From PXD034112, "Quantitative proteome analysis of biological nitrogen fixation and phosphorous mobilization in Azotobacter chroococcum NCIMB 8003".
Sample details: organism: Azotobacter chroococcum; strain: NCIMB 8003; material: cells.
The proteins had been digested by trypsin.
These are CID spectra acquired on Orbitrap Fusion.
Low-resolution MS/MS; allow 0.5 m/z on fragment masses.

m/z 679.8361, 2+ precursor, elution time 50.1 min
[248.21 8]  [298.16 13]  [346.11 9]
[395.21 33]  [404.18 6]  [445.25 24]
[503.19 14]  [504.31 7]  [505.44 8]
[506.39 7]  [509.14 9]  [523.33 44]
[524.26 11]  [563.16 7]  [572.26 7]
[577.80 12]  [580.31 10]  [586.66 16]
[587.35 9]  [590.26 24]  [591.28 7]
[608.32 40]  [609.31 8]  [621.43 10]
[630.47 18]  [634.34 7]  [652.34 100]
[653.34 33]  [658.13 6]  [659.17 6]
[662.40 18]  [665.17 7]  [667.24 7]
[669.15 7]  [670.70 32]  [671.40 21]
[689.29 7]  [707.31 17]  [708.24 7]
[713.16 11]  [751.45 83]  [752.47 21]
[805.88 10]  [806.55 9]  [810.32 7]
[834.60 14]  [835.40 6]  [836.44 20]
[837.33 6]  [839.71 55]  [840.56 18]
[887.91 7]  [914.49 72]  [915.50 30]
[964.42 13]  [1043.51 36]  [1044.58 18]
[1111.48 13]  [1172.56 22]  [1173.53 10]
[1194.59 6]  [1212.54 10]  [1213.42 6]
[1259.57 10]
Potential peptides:
1. VSEEYVEQFTK: 99%
PTMs: none; Chemical formula: C61H91N13O22; Calculated monoisotopic mass: 1357.6402 Da; Precursor mass error: +12.9 ppm; Explained intensity: 73%; Observed mass: 1357.658 Da; Stretches of unproven order: none
Fragment assignments:
248.21	y2
298.16	b3-H2O
395.21	y3
445.25	b4
505.44	y4-H2O
523.33	y4
524.26	y4 iso1
577.80	y9-H2O^2+
580.31	a5
590.26	b5-H2O
608.32	b5
609.31	b5 iso1
621.43	y10-H2O^2+
630.47	y10^2+
634.34	y5-H2O
652.34	y5
653.34	y5 iso1
670.70	precursor-H2O^2+
689.29	b6-H2O
707.31	b6
708.24	b6 iso1
751.45	y6
752.47	y6 iso1
836.44	b7
837.33	b7 iso1
914.49	y7
915.50	y7 iso1
964.42	b8
1043.51	y8
1044.58	y8 iso1
1111.48	b9
1172.56	y9
1173.53	y9 iso1
1194.59	b10-H2O
1212.54	b10
1213.42	b10 iso1
1259.57	y10